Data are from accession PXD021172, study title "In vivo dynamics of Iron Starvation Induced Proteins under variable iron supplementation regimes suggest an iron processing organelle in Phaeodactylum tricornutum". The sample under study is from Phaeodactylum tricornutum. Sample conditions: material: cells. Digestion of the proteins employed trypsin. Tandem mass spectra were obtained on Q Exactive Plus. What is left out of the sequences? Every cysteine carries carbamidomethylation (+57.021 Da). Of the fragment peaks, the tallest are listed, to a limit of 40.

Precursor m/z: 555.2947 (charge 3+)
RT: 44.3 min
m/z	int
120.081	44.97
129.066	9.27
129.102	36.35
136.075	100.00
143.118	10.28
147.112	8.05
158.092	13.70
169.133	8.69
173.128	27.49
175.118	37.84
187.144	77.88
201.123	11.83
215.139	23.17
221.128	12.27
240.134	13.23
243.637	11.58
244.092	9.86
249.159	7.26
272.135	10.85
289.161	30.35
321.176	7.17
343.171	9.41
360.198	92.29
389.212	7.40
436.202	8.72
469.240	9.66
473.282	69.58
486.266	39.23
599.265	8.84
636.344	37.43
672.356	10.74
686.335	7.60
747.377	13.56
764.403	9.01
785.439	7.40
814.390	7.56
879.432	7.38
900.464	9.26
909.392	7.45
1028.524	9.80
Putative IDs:
#1 TLEKEALDQYLAGGR	very strong
PTMs: none | Elemental formula: C72H118N20O25 | Calculated monoisotopic mass: 1662.8577 Da | Intensity explained: 67% | Observed mass: 1662.862 Da | Residues whose order the peaks leave open: T1-L2, E3-A6
Marked peaks:
m/z 129.07: int AG
m/z 136.08: Imm-Y
m/z 158.09: y1-NH3
m/z 175.12: y1
m/z 187.14: a2
m/z 215.14: b2
m/z 244.09: int DQ
m/z 272.14: y3-NH3
m/z 289.16: y3
m/z 343.17: y4-NH3
m/z 360.20: y4
m/z 473.28: y5
m/z 636.34: y6
m/z 672.36: b6
m/z 747.38: y7-NH3
m/z 764.40: y7
m/z 785.44: b7
m/z 879.43: y8
m/z 900.46: b8
m/z 1028.52: b9